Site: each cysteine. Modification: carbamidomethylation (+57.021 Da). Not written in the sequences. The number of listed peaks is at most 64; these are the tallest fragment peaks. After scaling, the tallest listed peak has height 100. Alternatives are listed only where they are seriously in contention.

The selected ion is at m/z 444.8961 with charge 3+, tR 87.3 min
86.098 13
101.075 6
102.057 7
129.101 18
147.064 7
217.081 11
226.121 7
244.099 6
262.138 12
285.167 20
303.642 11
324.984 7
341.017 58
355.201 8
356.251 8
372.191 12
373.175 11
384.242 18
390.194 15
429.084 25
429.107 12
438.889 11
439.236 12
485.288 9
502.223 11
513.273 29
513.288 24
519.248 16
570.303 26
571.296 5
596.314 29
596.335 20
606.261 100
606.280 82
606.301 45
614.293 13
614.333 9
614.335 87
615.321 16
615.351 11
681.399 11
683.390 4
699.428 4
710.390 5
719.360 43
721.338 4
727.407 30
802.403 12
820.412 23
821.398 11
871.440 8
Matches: {"RQVETISEQDK": "about even, 50%", "RQVETLSEQDK": "about even, 50%"}
Assignments (top candidate):
m/z 606.280: y5+
m/z 719.360: y6+
m/z 727.407: b6+
m/z 513.273: b4+
m/z 596.314: b5-H2O+
m/z 820.412: y7+
m/z 285.167: b2+
m/z 384.242: b3+
m/z 519.248: y4+
m/z 390.194: y3+
m/z 86.098: immonium L/I
m/z 372.191: y3-H2O+
m/z 262.138: y2+
m/z 802.403: y7-H2O+
m/z 438.889: prec-H2O+++
m/z 502.223: y4-NH3+
m/z 217.081: int. SE
m/z 303.642: y5++
m/z 373.175: y3-NH3+
m/z 485.288: a4+
m/z 614.333: b5+
m/z 355.201: b6-H2O++
m/z 102.057: immonium E
m/z 710.390: b6-NH3+

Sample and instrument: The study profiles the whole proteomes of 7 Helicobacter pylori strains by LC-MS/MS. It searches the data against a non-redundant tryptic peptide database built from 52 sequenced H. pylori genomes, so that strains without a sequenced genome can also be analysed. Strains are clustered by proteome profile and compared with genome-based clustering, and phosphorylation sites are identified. The peptides come from proteins digested with trypsin.